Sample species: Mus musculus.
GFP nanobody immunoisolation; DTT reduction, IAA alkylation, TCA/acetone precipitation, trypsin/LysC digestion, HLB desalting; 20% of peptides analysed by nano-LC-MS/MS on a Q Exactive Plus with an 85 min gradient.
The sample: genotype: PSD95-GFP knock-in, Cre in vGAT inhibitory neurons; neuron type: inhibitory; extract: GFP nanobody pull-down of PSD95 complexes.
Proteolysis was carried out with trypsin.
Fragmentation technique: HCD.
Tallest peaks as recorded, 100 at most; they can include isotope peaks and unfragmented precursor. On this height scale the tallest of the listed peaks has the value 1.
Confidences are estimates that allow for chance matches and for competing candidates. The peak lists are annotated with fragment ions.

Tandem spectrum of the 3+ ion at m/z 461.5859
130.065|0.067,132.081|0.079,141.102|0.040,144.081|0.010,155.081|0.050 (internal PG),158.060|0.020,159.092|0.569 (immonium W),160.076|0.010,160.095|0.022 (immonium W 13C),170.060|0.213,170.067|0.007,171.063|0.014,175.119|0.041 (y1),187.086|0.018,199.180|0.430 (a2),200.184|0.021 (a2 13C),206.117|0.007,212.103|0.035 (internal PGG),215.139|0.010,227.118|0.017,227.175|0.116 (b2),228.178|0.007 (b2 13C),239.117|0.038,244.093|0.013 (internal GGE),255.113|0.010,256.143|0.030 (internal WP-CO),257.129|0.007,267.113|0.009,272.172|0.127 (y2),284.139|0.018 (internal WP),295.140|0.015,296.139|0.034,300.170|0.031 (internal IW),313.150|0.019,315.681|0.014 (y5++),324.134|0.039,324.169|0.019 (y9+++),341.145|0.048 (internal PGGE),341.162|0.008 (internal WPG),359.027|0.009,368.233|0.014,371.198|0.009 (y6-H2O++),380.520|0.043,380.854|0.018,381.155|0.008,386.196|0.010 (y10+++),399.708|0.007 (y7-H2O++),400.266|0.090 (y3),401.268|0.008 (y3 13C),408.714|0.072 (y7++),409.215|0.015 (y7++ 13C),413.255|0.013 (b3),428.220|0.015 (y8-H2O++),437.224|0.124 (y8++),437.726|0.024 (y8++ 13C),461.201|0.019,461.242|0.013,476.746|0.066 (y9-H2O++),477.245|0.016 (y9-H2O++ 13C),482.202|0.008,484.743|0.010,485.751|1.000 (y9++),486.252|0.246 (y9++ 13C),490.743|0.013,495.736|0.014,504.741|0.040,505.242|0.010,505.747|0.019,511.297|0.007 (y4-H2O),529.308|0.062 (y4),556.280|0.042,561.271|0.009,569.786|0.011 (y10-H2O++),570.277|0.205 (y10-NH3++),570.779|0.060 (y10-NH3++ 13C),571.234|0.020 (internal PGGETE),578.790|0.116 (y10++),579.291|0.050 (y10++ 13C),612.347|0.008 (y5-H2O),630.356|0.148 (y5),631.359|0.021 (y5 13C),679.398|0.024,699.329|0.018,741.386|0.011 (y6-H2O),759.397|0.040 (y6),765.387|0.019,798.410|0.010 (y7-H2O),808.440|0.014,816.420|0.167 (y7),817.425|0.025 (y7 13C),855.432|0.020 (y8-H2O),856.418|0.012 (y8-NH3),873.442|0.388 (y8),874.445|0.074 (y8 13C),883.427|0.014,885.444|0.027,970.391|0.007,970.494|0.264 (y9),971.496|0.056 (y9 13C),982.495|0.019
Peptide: IIWPGGETEKPR [secure, 99%]
Modified residues: none; Chemical formula: C63H99N17O18; Calculated monoisotopic mass: 1381.7354 Da; Precursor mass error: +0.3 ppm; Share of listed intensity explained: 82%; Cleavages seen: 10 of 11; From protein: Glutamate receptor ionotropic, NMDA 1 (Grin1, P35438); Protein's organism: Mus musculus